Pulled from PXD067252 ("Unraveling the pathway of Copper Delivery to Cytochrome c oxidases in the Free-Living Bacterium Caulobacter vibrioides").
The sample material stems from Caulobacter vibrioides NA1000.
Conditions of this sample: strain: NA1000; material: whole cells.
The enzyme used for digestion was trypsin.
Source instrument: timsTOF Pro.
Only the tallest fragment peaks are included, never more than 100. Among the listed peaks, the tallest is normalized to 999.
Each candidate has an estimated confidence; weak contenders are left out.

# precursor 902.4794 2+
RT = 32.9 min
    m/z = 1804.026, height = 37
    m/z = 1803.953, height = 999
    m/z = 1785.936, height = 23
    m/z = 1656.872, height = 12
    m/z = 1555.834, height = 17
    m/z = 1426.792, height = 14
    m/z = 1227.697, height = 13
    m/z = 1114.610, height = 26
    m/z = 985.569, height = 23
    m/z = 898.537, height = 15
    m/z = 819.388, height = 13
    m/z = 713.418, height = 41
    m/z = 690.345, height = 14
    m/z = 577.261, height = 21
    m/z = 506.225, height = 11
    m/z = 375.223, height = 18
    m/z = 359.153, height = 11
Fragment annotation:
375.223	y3 +VEK
713.418	y7
898.537	y9 +GK
985.569	y10 +S
1114.610	y11 +E
1227.697	y12 +L
1426.792	y14 +QA
1555.834	y15 +E
1656.872	y16 +T
506.225	b4
577.261	b5 +A
690.345	b6 +L
819.388	b7 +E
1803.953	p
Plausible peptides:
* FTEQALESGKPAAVVEK	99%
Modified residues: none | Chemical formula: C80H130N20O27 | Monoisotopic mass: 1802.9414 Da | Mass error: +1.6 ppm | Backbone bonds with an ion: 10 of 16 | Observed mass: 1802.944 Da | Termini: one end was not made by the enzyme